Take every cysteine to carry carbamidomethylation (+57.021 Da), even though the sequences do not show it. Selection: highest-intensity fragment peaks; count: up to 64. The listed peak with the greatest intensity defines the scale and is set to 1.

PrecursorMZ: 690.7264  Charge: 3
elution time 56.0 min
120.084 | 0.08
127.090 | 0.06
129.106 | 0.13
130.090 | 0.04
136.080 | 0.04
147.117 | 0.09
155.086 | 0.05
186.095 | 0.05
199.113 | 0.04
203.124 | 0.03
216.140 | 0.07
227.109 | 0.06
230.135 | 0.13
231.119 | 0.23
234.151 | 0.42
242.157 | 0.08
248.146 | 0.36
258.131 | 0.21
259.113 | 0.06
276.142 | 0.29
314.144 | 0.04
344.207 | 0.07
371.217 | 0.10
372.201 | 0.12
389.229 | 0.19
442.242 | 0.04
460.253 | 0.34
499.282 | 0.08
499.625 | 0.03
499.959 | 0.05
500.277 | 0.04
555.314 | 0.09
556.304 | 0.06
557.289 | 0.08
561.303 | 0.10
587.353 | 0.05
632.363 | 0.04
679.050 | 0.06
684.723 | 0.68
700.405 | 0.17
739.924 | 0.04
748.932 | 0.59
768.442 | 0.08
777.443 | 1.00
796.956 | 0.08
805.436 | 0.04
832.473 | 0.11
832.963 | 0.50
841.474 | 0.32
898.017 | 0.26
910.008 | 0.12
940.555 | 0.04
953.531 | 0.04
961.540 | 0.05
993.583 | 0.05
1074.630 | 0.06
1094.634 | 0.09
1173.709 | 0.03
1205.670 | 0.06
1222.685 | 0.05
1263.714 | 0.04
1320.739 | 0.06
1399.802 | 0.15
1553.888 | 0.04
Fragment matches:
y9	1074.630
y10	1173.709
y10 2+	587.353
y12	1399.802
y12 2+	700.405
y13 2+	748.932
y14	1553.888
y14 2+	777.443
y15 2+	841.474
y16 2+	898.017
y13-H2O 2+	739.924
y14-H2O 2+	768.442
y15-H2O 2+	832.473
y15-NH3 2+	832.963
p-H2O 3+	684.723
Candidate peptides:
- QFIQGPPEVIRALKKSVC: 0.90
Modified residues: only the fixed ones; Molecular formula: C93H156N26O25S; Theoretical neutral mass: 2069.1456 Da; Mass error: +5.7 ppm; Explained intensity: 46%; Taxon: Homo sapiens; Residues whose order the peaks leave open: Q1-F2, P7-E8, I10-C18

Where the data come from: The biological source of the sample is Homo sapiens. Frag. method: HCD.